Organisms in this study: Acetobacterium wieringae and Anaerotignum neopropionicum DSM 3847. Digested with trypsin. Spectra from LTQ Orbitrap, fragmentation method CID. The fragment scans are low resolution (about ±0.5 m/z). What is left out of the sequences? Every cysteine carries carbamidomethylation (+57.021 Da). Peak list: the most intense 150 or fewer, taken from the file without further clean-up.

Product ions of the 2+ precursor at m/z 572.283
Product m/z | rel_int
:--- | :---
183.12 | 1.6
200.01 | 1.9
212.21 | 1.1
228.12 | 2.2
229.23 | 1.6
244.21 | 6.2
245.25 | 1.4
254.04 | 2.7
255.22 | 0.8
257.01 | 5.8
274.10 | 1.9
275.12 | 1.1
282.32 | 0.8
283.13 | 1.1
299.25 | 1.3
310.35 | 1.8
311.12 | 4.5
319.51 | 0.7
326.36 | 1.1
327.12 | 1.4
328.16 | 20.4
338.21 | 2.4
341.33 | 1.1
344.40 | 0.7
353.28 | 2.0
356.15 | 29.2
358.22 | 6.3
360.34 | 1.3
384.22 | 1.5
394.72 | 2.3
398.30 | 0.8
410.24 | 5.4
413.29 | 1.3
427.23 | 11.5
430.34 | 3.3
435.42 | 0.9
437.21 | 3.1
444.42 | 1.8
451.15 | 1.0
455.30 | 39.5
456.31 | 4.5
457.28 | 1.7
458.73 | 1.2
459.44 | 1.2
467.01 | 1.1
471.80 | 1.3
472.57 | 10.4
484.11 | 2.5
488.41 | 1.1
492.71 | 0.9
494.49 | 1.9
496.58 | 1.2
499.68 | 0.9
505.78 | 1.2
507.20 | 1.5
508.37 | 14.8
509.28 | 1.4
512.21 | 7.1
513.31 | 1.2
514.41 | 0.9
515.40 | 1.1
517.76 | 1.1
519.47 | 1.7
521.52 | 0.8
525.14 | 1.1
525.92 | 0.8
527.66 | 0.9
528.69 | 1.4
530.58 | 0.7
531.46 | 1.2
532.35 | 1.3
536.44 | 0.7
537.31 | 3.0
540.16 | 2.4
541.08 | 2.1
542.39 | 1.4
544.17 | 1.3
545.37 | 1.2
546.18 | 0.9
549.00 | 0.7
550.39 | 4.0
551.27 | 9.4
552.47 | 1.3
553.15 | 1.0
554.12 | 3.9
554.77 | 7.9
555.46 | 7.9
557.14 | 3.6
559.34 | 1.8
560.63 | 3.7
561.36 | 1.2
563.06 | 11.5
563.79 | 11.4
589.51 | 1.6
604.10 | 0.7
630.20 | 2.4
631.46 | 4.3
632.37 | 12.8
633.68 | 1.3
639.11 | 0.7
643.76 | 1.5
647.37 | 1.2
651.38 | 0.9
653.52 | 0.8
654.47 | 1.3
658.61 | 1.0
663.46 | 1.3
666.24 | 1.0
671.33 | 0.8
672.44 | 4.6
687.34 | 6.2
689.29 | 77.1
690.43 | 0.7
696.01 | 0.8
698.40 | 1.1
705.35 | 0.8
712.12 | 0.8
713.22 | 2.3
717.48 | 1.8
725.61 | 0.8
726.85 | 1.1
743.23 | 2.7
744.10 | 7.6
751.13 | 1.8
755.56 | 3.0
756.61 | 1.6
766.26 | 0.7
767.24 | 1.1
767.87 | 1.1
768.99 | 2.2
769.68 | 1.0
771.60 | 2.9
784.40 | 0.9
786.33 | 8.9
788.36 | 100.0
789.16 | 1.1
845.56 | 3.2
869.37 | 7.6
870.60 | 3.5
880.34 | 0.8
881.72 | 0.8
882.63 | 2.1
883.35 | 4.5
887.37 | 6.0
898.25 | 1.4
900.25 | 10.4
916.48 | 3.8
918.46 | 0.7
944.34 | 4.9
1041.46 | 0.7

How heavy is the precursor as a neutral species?
1142.551 Da [(m/z − 1.00728) × 2].

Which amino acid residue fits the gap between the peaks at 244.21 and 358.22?
The peaks are 114.01 apart, matching asparagine (N) with residue mass 114.04.

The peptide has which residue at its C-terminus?
Lysine (K)

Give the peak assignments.
244.21 [y2], 257.01 [b4], 328.16 [a5], 338.21 [b5-H2O], 356.15 [b5], 358.22 [y3], 394.72 [y7 2+], 427.23 [a6], 437.21 [b6-H2O], 455.30 [b6], 456.31 [b6 isotope], 472.57 [y9 2+ or y4], 508.37 [y10 2+], 512.21 [b7], 513.31 [b7 isotope], 563.06 [parent-H2O 2+], 632.37 [y5], 689.29 [y6], 690.43 [y6 isotope], 786.33 [b9], 788.36 [y7], 789.16 [y7 isotope], 883.35 [b10-NH3], 887.37 [y8], 900.25 [b10], 944.34 [y9]

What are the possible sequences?
GAAGVVGCNNPK [firm, 99%]

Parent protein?
Carbon monoxide dehydrogenase (cooS, A0ABY6HEK5, Acetobacterium wieringae), residues 446 to 457 (other genes whose proteins hold it: 1).